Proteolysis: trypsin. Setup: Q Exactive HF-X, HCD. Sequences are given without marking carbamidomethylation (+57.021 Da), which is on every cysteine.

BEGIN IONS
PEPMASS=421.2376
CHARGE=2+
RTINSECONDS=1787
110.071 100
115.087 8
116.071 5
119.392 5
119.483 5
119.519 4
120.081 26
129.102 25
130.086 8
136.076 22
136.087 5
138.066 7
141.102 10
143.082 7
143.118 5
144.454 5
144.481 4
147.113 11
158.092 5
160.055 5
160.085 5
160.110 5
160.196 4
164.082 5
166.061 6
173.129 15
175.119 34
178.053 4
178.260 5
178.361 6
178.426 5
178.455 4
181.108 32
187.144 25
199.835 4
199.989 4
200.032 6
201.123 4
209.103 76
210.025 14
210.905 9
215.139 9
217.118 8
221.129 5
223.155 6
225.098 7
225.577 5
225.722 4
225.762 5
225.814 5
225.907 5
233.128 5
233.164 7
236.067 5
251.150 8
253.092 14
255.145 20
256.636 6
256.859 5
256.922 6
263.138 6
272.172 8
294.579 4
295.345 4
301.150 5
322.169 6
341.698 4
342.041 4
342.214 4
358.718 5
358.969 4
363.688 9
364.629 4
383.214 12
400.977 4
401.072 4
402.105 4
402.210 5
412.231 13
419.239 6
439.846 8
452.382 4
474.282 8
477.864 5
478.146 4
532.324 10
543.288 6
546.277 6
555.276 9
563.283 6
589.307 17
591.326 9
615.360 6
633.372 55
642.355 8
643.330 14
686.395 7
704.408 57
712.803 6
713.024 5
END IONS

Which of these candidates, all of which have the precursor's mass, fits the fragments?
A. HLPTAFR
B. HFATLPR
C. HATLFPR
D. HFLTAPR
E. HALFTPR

Choice C (HATLFPR). b and y ions matched: 4 for A, 3 for B, 7 for C, 3 for D and 5 for E.

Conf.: almost certain, 99%
Fragment matches:
m/z 175.12: y1
m/z 272.17: y2
m/z 419.24: y3
m/z 532.32: y4
m/z 633.37: y5
m/z 704.41: y6
m/z 209.10: b2
m/z 158.09: y1-NH3
m/z 255.15: y2-NH3
m/z 402.21: y3-NH3
m/z 615.36: y5-H2O
m/z 686.40: y6-H2O
m/z 181.11: a2
m/z 412.23: prec-H2O++
m/z 187.14: internal TL-CO
m/z 215.14: internal TL
m/z 110.07: imm. H
m/z 120.08: imm. F